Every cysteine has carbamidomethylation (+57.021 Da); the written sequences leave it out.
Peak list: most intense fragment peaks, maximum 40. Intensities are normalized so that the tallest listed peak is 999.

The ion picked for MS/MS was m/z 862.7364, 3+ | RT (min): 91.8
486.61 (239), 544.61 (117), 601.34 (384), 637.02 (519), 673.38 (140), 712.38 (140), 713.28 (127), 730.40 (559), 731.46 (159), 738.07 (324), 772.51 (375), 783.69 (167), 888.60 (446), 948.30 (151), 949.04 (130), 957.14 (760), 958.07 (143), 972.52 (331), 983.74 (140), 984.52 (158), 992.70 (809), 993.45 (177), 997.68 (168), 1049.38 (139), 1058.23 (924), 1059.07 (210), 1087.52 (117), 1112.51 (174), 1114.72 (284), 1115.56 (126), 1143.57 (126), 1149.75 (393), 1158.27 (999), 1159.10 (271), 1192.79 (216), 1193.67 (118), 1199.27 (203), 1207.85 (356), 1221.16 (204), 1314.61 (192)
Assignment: TAVSLMAHWDSDANDNGAEANLRK
Reliability: almost certain
Competing matches: none
Chemical formula: C107H168N34O39S
Calculated monoisotopic mass: 2585.1929 Da
Share of listed intensity explained: 70%
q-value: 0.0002
From protein: Citrate synthase (B9G79_15575, A0A1Z3NBN3)
Neutral mass: 2585.187 Da
Stretches of unproven order: T1-A2, W9-D10, S11-D12, A13-N14, N16-A18, A20-K24
Peak annotations: y5+ (601.34), y12++ (637.02), y6-H2O+ (712.38), y6+ (730.40), y6+ iso1 (731.46), y14++ (738.07), y21+++ (772.51), y16++ (888.60), y17++ (957.14), y9+ (972.52), b19-H2O++ (984.52), y18++ (992.70), b19++ (993.45), y19++ (1058.23), y10+ (1087.52), b10+ (1112.51), y20++ (1114.72), y21++ (1158.27), y22++ (1207.85), b12+ (1314.61)

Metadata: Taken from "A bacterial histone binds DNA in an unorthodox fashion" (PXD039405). Sample details: organism: Bdellovibrio bacteriovorus; material: cells; extract: sucrose gradient top fraction (soluble cytosolic proteins); method: LTQ Orbitrap Velos, CID, 120 min stepped gradient. Cleaved with trypsin. Dissociation method: CID. Expect fragment mass errors of up to 0.5 m/z.